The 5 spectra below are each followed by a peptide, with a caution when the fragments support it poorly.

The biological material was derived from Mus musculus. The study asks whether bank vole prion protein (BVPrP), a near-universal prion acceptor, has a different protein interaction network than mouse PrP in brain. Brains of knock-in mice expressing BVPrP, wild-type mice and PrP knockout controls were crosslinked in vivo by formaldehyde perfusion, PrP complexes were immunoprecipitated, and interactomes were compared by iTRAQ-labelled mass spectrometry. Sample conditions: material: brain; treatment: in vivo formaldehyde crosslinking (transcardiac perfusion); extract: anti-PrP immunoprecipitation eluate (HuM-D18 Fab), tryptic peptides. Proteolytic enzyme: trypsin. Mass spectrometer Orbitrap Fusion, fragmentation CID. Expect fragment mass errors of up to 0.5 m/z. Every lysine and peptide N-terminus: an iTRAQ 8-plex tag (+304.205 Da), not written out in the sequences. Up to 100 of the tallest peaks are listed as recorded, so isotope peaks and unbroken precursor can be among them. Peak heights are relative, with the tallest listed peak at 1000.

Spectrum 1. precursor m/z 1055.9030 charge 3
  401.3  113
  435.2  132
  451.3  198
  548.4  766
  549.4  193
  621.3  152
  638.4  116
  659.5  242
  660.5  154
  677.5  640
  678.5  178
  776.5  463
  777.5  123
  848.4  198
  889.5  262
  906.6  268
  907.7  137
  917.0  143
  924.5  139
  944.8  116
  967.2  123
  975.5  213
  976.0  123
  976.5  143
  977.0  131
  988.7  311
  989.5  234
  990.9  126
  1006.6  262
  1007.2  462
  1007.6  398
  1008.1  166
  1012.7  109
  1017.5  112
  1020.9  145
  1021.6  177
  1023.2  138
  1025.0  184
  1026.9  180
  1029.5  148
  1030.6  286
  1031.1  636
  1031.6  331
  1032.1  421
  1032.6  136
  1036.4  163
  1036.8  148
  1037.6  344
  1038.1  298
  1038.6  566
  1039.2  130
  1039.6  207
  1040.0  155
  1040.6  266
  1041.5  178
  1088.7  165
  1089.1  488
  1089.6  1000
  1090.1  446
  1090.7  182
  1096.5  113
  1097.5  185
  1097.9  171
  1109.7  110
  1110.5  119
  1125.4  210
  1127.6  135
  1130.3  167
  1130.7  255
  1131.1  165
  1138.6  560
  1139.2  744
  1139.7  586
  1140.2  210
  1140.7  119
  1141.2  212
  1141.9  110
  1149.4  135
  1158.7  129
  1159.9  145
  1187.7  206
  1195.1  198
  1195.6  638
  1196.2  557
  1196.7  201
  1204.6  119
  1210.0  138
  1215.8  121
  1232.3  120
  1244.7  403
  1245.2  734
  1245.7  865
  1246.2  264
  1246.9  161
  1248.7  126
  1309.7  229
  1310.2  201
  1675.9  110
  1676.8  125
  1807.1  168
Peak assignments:
451.3,y1+
548.4,y2+
677.5,y3+
776.5,y4+
889.5,y5+
988.7,y6+
1215.8,y8+
1196.2,y17++
975.5,b13++
1089.1,b15++
1138.6,b16++
1195.1,b17++
1244.7,b18++
659.5,y3-H2O+
549.4,y2+ M+1
678.5,y3+ M+1
777.5,y4+ M+1
Sequence: LDQLFEMADQYQYQVVLVEPK with an M+1 precursor, probability 0.55; else LDQLFEMADQYQ[Deamidated]YQVVLVEPK, probability 0.15; else LDQLFEMADQ[Deamidated]YQYQVVLVEPK, probability 0.10; else LDQ[Deamidated]LFEMADQYQYQVVLVEPK, probability 0.10
Either deamidation, or the instrument picked a heavier isotope.
Taxon: Mus musculus

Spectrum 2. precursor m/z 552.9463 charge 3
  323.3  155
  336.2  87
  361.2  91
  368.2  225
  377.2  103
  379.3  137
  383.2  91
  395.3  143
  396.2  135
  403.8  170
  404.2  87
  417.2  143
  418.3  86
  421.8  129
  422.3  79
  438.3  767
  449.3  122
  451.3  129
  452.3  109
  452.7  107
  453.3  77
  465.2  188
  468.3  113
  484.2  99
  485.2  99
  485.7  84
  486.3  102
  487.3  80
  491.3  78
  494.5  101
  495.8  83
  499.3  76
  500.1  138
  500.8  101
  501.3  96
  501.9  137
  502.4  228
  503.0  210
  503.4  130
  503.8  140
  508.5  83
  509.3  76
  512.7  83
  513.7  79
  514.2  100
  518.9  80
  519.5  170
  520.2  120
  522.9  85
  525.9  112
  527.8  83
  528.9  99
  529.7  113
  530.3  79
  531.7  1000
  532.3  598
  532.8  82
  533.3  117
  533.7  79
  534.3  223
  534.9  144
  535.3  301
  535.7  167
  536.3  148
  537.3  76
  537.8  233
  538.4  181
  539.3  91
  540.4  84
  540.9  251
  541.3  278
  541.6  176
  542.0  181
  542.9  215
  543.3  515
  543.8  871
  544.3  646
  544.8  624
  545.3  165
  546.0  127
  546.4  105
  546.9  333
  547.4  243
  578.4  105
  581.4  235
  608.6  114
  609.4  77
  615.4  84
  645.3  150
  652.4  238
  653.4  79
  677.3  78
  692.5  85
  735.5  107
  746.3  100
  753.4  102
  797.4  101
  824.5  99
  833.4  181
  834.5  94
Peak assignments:
383.2,y3+
645.3,y5+
746.3,y6+
833.4,y7+
452.7,y8++
468.3,b1+
581.4,b2+
652.4,b3+
753.4,b4+
824.5,b5+
546.9,prec-H2O+++
653.4,b3+ M+1
834.5,y7+ M+1
Sequence: YLATASTM[Oxidation]DHAR, probability 0.55; else another sequence or form, probability 0.45

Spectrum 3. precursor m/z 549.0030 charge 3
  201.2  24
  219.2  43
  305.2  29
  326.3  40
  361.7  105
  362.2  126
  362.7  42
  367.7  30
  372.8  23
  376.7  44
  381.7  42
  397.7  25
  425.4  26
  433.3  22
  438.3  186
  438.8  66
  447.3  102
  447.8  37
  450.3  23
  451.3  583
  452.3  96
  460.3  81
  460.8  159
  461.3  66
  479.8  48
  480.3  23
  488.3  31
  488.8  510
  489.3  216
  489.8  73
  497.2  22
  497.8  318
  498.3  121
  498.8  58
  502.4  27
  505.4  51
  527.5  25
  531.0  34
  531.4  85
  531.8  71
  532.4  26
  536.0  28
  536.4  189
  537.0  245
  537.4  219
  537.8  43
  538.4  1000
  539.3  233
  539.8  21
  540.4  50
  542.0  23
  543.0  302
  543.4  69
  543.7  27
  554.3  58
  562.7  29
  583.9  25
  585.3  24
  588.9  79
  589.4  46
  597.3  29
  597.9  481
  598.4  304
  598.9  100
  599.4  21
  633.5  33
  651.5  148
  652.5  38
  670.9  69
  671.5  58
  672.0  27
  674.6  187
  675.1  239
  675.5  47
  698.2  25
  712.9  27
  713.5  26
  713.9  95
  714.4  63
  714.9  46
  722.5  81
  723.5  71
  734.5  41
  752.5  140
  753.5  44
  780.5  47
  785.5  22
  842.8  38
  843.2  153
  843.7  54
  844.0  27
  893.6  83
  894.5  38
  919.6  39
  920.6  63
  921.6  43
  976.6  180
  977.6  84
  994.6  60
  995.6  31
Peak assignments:
451.3,y1+
538.4,y2+
651.5,y3+
752.5,y4+
505.4,b2+
780.5,b5+
893.6,b6+
447.3,b6++
994.6,b7+
497.8,b7++
597.9,b9++
438.3,b6-H2O++
976.6,b7-H2O+
488.8,b7-H2O++
543.0,prec-H2O+++
452.3,y1+ M+1
539.3,y2+ M+1
652.5,y3+ M+1
753.5,y4+ M+1
894.5,b6+ M+1
977.6,b7-H2O+ M+1
995.6,b7+ M+1
Sequence: SLSSTLTLSK, probability 0.99
Error: -2.9 ppm
Matched intensity: 48%
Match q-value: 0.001

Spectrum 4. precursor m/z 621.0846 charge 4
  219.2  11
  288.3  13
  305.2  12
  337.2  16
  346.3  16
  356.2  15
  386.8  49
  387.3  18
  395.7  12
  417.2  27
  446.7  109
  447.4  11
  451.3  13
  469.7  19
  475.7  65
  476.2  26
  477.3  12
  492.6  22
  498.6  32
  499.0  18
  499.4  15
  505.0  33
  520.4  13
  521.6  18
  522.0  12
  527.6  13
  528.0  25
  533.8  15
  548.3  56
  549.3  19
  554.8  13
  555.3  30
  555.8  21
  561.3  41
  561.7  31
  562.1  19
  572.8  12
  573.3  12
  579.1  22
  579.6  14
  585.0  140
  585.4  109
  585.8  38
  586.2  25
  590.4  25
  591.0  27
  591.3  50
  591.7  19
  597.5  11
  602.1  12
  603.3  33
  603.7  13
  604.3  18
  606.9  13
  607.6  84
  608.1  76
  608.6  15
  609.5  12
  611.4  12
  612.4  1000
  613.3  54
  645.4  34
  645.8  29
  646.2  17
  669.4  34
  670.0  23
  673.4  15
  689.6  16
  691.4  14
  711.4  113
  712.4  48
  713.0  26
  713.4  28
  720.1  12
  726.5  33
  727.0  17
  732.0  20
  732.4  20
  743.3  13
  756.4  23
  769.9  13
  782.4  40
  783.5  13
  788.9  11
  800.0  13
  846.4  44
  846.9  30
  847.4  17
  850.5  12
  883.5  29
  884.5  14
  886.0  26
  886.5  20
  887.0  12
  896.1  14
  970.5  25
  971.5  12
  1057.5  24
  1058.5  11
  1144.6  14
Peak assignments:
417.2,y3+
548.3,y4+
711.4,y5+
782.4,y6+
883.5,y7+
970.5,y8+
1057.5,y9+
846.4,y12++
590.4,b3+
713.0,b8++
756.4,b9++
886.0,b12++
549.3,y4+ M+1
712.4,y5+ M+1
783.5,y6+ M+1
884.5,y7+ M+1
971.5,y8+ M+1
1058.5,y9+ M+1
Sequence: ATLTVN[Deamidated]KSSSTAYMELR, probability 0.90
Error: -12.6 ppm
Matched intensity: 16%
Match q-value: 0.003

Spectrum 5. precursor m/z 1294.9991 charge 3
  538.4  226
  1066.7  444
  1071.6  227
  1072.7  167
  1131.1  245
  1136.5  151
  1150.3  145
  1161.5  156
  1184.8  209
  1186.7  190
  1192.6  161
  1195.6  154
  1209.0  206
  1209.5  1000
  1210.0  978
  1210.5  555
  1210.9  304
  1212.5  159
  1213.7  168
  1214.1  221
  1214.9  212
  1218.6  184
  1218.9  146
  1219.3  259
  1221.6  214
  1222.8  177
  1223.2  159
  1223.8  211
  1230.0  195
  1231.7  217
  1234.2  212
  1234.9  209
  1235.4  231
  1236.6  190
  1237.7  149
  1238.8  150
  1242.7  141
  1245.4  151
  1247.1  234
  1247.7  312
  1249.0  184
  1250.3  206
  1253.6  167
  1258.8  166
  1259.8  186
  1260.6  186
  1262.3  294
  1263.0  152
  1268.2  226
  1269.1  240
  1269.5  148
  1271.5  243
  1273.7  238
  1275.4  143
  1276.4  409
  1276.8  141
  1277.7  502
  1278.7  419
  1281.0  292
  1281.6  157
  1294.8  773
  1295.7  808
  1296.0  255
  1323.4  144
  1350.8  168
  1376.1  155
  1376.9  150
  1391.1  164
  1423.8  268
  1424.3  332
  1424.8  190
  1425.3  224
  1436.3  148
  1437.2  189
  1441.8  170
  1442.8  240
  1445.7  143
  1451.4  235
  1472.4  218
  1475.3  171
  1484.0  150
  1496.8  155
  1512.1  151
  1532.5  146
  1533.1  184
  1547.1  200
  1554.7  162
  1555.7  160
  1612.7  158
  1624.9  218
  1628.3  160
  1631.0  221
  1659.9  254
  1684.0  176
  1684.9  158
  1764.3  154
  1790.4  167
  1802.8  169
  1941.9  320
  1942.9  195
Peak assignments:
538.4,y2+
1071.6,y7+
1184.8,y8+
1659.9,y13+
1066.7,b7+
1195.6,b8+
1554.7,b11+
1684.0,b12+
1941.9,b15+
1277.7,y22-H2O++
1423.8,y11-H2O+ or b10-H2O+
1441.8,y11+ or b10+
1072.7,y7+ M+1
1555.7,b11+ M+1
1684.9,b12+ M+1
1942.9,b15+ M+1
Sequence: TTTSEELEDMLESGNPAIFASGIIMDSSISK with an M+1 precursor, probability 0.40; else TTTSEELEDMLESGN[Deamidated]PAIFASGIIMDSSISK, probability 0.15; else another sequence or form, probability 0.45
Either deamidation, or the instrument picked a heavier isotope.